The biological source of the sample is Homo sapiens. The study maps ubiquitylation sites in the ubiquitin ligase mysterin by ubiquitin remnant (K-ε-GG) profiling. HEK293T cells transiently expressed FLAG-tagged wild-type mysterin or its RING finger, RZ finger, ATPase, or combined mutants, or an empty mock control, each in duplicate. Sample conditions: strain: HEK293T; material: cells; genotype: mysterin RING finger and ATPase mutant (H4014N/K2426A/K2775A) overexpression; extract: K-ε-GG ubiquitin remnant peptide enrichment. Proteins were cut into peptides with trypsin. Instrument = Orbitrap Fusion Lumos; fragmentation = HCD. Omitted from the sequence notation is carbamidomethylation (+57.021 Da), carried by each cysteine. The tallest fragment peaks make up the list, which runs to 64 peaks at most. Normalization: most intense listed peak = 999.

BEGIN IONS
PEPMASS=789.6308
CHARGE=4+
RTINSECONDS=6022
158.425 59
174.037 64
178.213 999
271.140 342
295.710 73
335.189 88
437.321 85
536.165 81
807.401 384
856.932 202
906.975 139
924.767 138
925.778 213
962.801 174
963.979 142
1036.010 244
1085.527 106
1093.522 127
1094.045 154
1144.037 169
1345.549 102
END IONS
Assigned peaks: b3 (271.14), y12(2+) (807.40), y13(2+) (856.93), y23(3+) (924.77), y15(2+) (963.98), y17(2+) (1036.01), y18(2+) (1093.52), y19(2+) (1144.04)
Hits:
#1 NGVLPDCLTDGSDVVSDLEHEEMK[GG]ILR	good, 90%
Calculated monoisotopic mass: 3154.4911 Da
Matched intensity: 43%
Cleavages seen: 8 of 26
From protein: Cilia- and flagella-associated protein 36 (CFAP36, Q96G28)
Organism: Homo sapiens
Stretches of unproven order: N1-V3, P5-L8, G11-S12, D13-V14, S16-R27